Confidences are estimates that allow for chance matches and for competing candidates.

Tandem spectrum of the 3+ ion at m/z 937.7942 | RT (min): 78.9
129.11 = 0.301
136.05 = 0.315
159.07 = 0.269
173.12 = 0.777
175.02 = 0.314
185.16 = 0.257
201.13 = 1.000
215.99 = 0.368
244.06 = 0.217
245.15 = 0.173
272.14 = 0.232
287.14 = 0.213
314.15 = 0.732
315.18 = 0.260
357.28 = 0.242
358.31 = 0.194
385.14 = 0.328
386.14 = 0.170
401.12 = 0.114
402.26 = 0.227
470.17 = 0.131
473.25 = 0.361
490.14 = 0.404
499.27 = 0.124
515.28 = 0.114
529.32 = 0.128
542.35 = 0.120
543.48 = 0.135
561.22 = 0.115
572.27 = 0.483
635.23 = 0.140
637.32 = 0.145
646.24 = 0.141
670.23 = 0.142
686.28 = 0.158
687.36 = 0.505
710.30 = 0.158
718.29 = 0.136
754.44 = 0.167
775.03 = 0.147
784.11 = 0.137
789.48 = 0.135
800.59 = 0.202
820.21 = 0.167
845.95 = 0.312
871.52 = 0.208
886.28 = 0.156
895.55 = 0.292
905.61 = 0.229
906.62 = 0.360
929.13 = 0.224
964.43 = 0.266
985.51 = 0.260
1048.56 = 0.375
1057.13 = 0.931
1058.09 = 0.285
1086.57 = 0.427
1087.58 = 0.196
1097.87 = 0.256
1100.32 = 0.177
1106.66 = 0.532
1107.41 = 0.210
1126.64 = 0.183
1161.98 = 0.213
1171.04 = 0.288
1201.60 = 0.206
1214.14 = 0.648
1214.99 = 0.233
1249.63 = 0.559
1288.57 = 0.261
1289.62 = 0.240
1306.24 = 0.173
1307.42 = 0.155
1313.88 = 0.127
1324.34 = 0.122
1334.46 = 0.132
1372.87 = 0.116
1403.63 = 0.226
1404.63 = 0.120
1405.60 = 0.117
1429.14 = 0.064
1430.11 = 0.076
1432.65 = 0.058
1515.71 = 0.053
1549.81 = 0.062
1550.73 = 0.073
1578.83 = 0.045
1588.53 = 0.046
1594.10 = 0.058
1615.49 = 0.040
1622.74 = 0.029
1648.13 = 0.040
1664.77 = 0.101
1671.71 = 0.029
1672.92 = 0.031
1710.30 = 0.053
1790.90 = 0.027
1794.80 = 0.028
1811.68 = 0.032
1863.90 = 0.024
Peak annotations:
y1	175.02
y3	402.26
y4	473.25
y5	572.27
y6	687.36
y8	871.52
y9	985.51
y10	1086.57
y11	1201.60
y12	1288.57
y13	1403.63
y14	1550.73
y15	1664.77
y16	1811.68
y16^2	906.62
y17^2	964.43
y18^2	1057.13
y19^2	1106.66
y20^2	1171.04
y21^2	1214.14
y22^2	1249.63
y23^2	1306.24
b2	201.13
b3	314.15
b4	385.14
y6-17	670.23
y16-17	1794.80
a2	173.12
immonium W	159.07
y10+i	1087.58
y12+i	1289.62
y13+i	1404.63
Potential peptides: {"SLIASQVWDM[Oxidation]NFDSDTNAIDVAVKR": "almost certain"}
Modified residues: oxidation on M10; Elemental formula: C121H191N33O42S; Matched intensity: 51%; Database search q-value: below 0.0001; Measured neutral mass: 2810.361 Da; Stretches of unproven order: S1-L2, A18-I19, V23-K24

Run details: Peptides were generated by digestion with trypsin. The spectra come from Orbitrap Fusion, and fragmentation was by HCD. Fragments were measured at unit resolution, so match them within 0.5 m/z.